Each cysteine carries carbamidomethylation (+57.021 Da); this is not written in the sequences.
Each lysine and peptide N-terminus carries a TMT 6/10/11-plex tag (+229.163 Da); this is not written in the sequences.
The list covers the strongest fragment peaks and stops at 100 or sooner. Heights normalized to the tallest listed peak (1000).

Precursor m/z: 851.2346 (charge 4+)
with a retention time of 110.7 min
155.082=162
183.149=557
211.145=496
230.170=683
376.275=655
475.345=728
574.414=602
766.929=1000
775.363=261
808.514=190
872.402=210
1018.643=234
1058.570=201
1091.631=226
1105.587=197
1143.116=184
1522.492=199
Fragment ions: PL-CO internal at 183.149; PL internal at 211.145; cleaved tag at 230.170; y1 at 376.275; y2 at 475.345; y3 at 574.414; b10(2+) at 766.929; b5 at 775.363; y5 at 808.514; y7 at 1018.643; b16-H2O(2+) at 1105.587; b17(2+) at 1143.116
Rank 1: EEASELSSLKPQLDELGVPLYAVVK (0.90)
Modified residues: only the fixed ones
Elemental formula: C146[13C]12H260N31[15N]3O47
Calculated monoisotopic mass: 3400.9314 Da
Precursor error: -6.5 ppm
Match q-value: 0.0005
Observed mass: 3400.909 Da
Stretches of unproven order: E1-E5, L6-K10, P11-G17, P19-L20, Y21-A22

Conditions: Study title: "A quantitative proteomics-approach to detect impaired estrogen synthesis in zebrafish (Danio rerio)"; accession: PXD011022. Sample source (organism): Danio rerio. Sample details: material: liver; time: 21 days exposure. Enzymatic digestion was performed using trypsin. Mass spectrometer: Q Exactive.